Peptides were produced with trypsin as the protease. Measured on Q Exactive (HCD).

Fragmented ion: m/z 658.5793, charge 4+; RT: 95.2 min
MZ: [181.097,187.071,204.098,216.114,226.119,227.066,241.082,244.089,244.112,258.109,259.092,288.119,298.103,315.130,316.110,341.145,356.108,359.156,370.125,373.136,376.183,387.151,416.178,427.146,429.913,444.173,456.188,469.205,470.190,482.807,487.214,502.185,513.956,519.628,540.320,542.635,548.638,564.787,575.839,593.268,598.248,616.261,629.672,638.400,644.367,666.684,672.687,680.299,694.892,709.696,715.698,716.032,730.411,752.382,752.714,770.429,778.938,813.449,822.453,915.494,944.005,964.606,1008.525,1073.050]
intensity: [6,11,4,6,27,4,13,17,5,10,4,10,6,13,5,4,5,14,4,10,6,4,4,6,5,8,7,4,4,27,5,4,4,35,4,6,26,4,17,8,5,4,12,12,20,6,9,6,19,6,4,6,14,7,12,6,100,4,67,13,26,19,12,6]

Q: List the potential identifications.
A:
1. ATADQEEGWSPATHADGLRPGLPVR (99%)

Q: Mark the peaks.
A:
| m/z | ion |
|---|---|
| 187.071 | int(AD) |
| 226.119 | b3-H2O |
| 241.082 | int(EE-H2O) |
| 258.109 | int(QE) |
| 259.092 | int(EE) |
| 288.119 | int(TAD) |
| 315.130 | int(ADQ) |
| 341.145 | b4-H2O |
| 359.156 | b4 |
| 373.136 | int(DQE) |
| 387.151 | int(QEE) |
| 416.178 | int(TADQ) |
| 429.913 | y12^3 |
| 444.173 | int(ADQE) |
| 469.205 | b5-H2O |
| 470.190 | b5-NH3 |
| 482.807 | y9^2 |
| 487.214 | b5 |
| 519.628 | y15^3 |
| 540.320 | y10^2 |
| 548.638 | y16^3 |
| 575.839 | y11^2 |
| 593.268 | int(PATHAD) |
| 598.248 | b6-H2O |
| 616.261 | b6 |
| 629.672 | y18^3 |
| 638.400 | y6 |
| 644.367 | y12^2 |
| 672.687 | y19^3 |
| 694.892 | y13^2 |
| 715.698 | y20^3 |
| 716.032 | y20^3 M+1 |
| 730.411 | y14^2 |
| 770.429 | y15-NH3^2 |
| 778.938 | y15^2 |
| 813.449 | y16-H2O^2 |
| 822.453 | y16^2 |
| 915.494 | y17^2 |
| 944.005 | y18^2 |
| 964.606 | y9 |
| 1008.525 | y19^2 |
| 1073.050 | y20^2 |